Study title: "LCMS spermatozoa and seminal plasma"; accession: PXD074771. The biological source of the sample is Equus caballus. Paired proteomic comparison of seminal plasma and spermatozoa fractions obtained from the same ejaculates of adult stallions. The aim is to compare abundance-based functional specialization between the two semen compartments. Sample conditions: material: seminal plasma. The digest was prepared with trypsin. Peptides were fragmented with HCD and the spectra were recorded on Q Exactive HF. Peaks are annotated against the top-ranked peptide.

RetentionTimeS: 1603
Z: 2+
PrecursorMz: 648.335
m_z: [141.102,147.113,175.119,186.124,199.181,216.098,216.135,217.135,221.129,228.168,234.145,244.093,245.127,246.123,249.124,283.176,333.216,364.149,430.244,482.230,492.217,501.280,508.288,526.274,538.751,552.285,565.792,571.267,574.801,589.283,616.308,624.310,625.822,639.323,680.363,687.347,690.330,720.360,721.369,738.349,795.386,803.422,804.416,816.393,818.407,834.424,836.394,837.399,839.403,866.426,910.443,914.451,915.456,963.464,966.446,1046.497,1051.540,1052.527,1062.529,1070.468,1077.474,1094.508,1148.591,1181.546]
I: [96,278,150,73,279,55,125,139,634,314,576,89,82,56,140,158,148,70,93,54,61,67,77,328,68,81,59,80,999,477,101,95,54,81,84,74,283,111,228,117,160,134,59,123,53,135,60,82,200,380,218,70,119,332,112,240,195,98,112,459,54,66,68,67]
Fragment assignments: y(1) +K at 147.113, y(2) +S at 234.145, y(3) +V at 333.216, y(6) +FAE at 680.363, y(7) +D at 795.386, y(8) +A at 866.426, y(9) +K(cam) at 1051.540, y(9)++ at 526.274, y(10) +P at 1148.591, y(10)++ at 574.801, b(2) +FP at 245.127, b(3) +K(cam) at 430.244, b(4) +A at 501.280, b(5) +D at 616.308, b(7) +FA at 834.424, b(8) +E at 963.464, b(8)++ at 482.230, b(9) +V at 1062.529, y(2)-H2O at 216.135, y(10)-H2O++ at 565.792, b(7)-H2O at 816.393, a(2) at 217.135, precursor-H2O++ at 639.323, internal-PK(cam) at 283.176, internal-PK(cam)ADFA at 687.347
Peptide: FPK(cam)ADFAEVSK
Match probability: 0.90
Chemical formula: C60H90N14O18
Monoisotopic mass: 1294.6558 Da
Protein's organism: Equus caballus
Neutral mass: 1294.655 Da